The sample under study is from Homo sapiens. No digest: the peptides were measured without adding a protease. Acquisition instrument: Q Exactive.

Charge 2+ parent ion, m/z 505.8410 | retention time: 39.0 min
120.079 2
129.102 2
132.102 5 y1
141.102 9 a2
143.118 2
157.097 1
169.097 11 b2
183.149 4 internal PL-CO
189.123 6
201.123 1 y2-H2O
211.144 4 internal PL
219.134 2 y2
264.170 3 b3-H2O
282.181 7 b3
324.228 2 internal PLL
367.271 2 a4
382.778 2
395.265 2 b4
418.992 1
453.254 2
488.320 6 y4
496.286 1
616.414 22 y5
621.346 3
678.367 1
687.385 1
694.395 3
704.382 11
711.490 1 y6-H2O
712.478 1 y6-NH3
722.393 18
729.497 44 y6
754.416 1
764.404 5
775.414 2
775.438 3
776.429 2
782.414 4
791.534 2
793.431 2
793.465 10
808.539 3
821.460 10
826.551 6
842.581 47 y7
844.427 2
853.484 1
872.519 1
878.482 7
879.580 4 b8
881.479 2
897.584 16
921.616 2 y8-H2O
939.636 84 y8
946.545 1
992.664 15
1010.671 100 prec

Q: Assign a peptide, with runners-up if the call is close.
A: APLLKRLSL
Confidence: high
Not ruled out: n/a
Likely also present: RPQAPATVGL, 2+, precursor 505.29. Ions: y2 189.123, b4 453.254, b6 621.346, b7 722.393, b8 821.460, b9 878.482